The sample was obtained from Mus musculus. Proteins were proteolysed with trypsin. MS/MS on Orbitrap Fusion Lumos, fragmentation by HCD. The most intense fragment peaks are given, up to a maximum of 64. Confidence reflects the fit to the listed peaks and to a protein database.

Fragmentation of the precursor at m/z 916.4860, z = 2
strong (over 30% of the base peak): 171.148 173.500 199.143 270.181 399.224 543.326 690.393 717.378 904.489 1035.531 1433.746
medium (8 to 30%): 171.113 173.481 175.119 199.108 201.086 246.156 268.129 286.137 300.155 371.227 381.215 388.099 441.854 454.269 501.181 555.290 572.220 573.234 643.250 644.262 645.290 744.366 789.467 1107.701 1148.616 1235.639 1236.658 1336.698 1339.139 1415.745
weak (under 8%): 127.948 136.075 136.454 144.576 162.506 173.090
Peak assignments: 171.113 = internal VA | 171.148 = a2 | 173.090 = internal AE-CO | 175.119 = y1 | 199.108 = internal PT | 199.143 = b2 | 201.086 = internal AE | 246.156 = y2 | 268.129 = internal PTS-H2O | 270.181 = b3 | 286.137 = internal PTS | 300.155 = internal VAE | 371.227 = a4 | 381.215 = b4-H2O | 399.224 = b4 | 543.326 = y5 | 645.290 = internal PTSLMD | 690.393 = y6 | 717.378 = y13^2 | 789.467 = y7 | 904.489 = y8 | 1035.531 = y9 | 1148.616 = y10 | 1235.639 = y11 | 1336.698 = y12 | 1415.745 = y13-H2O | 1433.746 = y13
Candidates, best first:
  VVAEPTSLMDVFPTVAR - high, 99%
Mods: none
Elemental formula: C82H134N20O25S
Bond coverage: 13 of 16
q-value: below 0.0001
Protein match: Steryl-sulfatase (Sts, P50427)
Position in protein: 401-417
Protein's organism: Mus musculus
Precursor neutral mass: 1830.957 Da
Stretches of unproven order: P13-V15